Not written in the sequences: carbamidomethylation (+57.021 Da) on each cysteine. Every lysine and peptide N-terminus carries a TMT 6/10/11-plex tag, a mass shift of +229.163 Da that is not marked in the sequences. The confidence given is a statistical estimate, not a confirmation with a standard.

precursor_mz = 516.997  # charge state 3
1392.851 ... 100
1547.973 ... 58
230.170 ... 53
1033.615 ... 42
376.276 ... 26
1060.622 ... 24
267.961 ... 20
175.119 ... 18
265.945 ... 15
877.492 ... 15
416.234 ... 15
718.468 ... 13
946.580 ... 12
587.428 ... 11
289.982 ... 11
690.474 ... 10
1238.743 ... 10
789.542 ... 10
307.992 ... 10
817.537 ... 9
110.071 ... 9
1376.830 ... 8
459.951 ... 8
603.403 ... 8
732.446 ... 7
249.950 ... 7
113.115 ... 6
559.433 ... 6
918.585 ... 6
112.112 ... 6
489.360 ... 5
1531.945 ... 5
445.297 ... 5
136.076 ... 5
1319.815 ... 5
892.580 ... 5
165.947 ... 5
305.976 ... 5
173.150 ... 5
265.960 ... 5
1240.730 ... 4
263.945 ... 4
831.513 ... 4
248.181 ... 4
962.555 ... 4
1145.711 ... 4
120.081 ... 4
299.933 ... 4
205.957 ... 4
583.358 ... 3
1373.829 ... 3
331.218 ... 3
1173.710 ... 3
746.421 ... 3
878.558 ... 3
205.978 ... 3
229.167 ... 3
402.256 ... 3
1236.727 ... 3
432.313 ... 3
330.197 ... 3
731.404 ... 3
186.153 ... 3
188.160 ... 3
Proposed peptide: KMVENIK [likely, 65%]; alternatively KMVENLK [long shot, 35%]
Measured neutral mass: 1547.969 Da
Annotated peaks under the best match: 230.170 = whole tag, 376.276 = y(1), 489.360 = y(2), 559.433 = a(1), 587.428 = b(1), 603.403 = y(3), 690.474 = a(2), 718.468 = b(2), 732.446 = y(4), 789.542 = a(3), 817.537 = b(3), 831.513 = y(5), 918.585 = a(4), 946.580 = b(4), 962.555 = y(6), 1060.622 = b(5), 1145.711 = a(6), 1173.710 = b(6)

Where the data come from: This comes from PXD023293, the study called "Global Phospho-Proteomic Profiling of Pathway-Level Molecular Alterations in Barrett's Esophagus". Taxon: Homo sapiens. Sample details: material: esophageal biopsy; multiplexed: Barrett's esophagus, paired adjacent normal and non-Barrett's control biopsies. Proteins were subjected to digestion with trypsin. The instrument in this experiment was Q Exactive HF-X. Processing: isotope clusters collapsed and converted to charge 1; other peaks left as measured.